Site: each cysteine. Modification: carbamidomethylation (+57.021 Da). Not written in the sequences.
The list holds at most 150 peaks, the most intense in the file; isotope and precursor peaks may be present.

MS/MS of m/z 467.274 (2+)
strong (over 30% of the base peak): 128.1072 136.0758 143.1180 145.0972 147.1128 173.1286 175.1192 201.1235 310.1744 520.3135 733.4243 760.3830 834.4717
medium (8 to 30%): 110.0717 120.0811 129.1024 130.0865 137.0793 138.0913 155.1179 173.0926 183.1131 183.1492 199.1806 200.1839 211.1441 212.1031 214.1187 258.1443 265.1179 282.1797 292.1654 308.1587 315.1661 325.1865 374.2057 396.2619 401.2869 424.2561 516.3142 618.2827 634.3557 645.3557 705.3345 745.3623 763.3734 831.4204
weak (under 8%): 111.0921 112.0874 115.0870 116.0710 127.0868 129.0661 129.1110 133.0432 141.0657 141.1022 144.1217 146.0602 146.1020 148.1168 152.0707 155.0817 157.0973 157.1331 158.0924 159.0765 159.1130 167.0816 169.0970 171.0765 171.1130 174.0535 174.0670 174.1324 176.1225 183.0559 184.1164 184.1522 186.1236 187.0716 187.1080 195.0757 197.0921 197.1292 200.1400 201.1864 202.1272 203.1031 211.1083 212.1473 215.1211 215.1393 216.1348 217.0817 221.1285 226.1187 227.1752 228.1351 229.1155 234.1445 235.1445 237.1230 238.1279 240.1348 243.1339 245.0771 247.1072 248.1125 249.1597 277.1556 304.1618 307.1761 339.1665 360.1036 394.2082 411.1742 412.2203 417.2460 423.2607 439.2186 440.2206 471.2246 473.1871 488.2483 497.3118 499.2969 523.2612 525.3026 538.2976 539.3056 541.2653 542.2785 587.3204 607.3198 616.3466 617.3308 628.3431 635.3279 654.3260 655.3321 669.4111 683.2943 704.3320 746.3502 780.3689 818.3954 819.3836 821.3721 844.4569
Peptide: VTVNPIYK
How sure: 99%
Runners-up: none close
Explained intensity: 44% | Cleavages seen: 7 of 7 | Source protein: Titin isoform X2 (LOC118276710, A0A9R0DY14) | Protein positions: 1262-1269 | Observed mass: 932.533 Da | Stretches of unproven order: none
Peak labels: 147.1128 y1, 310.1744 y2, 423.2607 y3, 520.3135 y4, 634.3557 y5, 733.4243 y6, 834.4717 y7, 201.1235 b2, 129.1024 y1-H2O, 130.0865 y1-NH3, 292.1654 y2-H2O, 617.3308 y5-NH3, 183.1131 b2-H2O, 282.1797 b3-H2O, 173.1286 a2, 315.1661 internal TVN, 325.1865 internal NPI, 374.2057 internal PIY, 412.2203 internal TVNP, 424.2561 internal VNPI, 488.2483 internal NPIY, 136.0758 imm Y, 137.0793 imm Y isotope, 148.1168 y1 isotope, 174.1324 a2 isotope, 184.1164 b2-H2O isotope, 202.1272 b2 isotope

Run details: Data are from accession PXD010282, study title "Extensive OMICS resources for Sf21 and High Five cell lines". The study covers Spodoptera frugiperda and Trichoplusia ni. Experimental condition: strain: Sf21; material: cells; extract: tryptic peptides, high pH reversed-phase prefractionated; method: MaxQuant Andromeda peak list, HCD FTMS. Peptides were generated by digestion with trypsin. Note that fragments of known charge are reported as if singly charged.